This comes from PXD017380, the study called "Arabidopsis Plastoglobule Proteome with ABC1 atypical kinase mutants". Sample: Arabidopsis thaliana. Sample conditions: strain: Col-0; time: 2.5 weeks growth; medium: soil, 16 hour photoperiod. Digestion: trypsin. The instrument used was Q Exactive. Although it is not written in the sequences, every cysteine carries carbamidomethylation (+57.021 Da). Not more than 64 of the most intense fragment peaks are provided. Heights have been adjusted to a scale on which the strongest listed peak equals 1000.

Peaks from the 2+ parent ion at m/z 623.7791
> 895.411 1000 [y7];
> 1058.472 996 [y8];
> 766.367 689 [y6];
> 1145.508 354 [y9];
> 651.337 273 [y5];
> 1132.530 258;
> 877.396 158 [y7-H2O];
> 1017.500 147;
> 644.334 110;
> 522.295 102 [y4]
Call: TSYEDEEFVK [99%]
Intensity explained: 87%
Cleavages seen: 6 of 9
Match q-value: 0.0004
Measured neutral mass: 1245.544 Da